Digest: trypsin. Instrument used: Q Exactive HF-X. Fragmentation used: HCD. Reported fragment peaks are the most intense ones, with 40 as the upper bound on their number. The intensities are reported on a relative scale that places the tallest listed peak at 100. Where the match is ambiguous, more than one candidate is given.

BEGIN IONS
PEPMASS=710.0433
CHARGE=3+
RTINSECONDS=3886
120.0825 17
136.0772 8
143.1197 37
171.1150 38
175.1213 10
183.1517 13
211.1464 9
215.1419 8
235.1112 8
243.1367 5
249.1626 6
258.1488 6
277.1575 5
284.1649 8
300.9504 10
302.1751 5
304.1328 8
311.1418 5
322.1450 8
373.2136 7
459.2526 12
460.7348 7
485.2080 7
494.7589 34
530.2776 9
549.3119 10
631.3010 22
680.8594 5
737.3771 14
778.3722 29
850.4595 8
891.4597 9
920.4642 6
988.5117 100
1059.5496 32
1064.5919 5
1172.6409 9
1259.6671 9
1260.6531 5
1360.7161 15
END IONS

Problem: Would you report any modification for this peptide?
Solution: No, none to report.

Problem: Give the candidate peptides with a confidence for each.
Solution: VASSFYITSLAPLFGDFHR (prob. 99%)

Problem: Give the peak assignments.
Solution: {"immonium F": 120.0825, "immonium Y": 136.0772, "a2": 143.1197, "b2": 171.1150, "y1": 175.1213, "internal PL-28": 183.1517, "internal PL": 211.1464, "internal IT": 215.1419, "internal SF": 235.1112, "internal YI-28": 249.1626, "b3": 258.1488, "internal YI": 277.1575, "internal ITS-18": 284.1649, "internal ITS": 302.1751, "internal SSF-18": 304.1328, "internal FY": 311.1418, "internal SSF": 322.1450, "internal TSLA": 373.2136, "y3": 459.2526, "internal SSFY": 485.2080, "y8^2": 494.7589, "y9^2": 530.2776, "y5": 631.3010, "y12^2": 680.8594, "y6": 778.3722, "y7": 891.4597, "y8": 988.5117, "y9": 1059.5496, "y10": 1172.6409, "y11": 1259.6671, "y12": 1360.7161}